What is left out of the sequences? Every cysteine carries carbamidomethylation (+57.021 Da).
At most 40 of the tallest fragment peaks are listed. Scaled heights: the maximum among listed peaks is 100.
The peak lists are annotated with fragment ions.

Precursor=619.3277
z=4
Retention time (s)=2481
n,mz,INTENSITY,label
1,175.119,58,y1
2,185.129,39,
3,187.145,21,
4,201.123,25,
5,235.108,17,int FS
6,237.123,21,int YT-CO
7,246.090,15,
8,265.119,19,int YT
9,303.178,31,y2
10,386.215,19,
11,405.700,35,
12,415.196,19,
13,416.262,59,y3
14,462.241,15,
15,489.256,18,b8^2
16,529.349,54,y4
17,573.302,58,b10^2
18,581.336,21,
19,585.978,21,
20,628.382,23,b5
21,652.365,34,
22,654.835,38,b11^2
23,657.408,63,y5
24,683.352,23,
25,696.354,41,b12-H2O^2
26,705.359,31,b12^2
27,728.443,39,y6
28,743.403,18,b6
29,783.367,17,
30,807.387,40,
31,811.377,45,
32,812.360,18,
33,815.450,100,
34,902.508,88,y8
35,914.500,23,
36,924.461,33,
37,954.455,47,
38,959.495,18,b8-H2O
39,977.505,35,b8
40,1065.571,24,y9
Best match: RKETLDFSPAYTYSSAQLIQR, 0.99
Molecular formula: C110H172N30O35 | Monoisotopic mass: 2473.2601 Da | Error: +8.7 ppm | Share of listed intensity explained: 55% | Bonds covered: 13 of 20 | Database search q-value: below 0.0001 | Residues the ladder does not order: R1-L5, F7-S8, P9-A10

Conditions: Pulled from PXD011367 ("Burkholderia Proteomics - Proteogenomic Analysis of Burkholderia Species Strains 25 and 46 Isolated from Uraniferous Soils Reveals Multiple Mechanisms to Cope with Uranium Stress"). The sample derives from Burkholderia sp. H5.7(2011). Sample conditions: strain: SRS-46; genome: SAMN08567954; material: cells; treatment: untreated (no uranium); dose: 0 µM uranium; time: 1 day; medium: 4 M medium with 0.04% yeast extract. Peptides were produced with trypsin as the protease. Tandem mass spectra were obtained on Q Exactive.